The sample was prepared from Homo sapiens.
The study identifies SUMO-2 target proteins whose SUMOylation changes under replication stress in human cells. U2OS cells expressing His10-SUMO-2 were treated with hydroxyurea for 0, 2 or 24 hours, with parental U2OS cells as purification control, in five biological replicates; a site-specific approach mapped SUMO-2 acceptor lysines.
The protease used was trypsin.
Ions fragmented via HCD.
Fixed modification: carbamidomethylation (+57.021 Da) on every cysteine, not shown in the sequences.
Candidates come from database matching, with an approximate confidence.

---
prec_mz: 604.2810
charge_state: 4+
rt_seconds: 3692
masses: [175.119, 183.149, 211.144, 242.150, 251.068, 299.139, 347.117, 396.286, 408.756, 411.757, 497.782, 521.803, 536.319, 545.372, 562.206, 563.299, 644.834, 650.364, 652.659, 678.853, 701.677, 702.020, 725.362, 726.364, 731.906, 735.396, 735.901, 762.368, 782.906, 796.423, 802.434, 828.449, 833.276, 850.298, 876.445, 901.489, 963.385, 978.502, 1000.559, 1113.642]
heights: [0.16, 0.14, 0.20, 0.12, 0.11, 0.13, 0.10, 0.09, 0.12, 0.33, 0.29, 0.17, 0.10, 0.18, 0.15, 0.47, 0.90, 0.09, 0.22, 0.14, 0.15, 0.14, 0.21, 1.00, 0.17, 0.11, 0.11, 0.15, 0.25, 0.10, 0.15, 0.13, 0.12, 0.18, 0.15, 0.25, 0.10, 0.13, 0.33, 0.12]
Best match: WCNTCQLYYMGDLIQHRR [very high, 99%]
Chemical formula: C104H156N32O29S3; Theoretical neutral mass: 2413.0878 Da; Bonds covered: 9 of 17; Order taken from the database: W1-C2, N3-T4, C5-Q6, G11-D12, L13-R17
Explained peaks: y11++ at 726.364, y10++ at 644.834, y9++ at 563.299, y6++ at 411.757, y8++ at 497.782, y12++ at 782.906, b6 at 850.298, y1 at 175.119, b4 at 562.206, b6-NH3 at 833.276, int(QL) at 242.150, b2 at 347.117, b7 at 963.385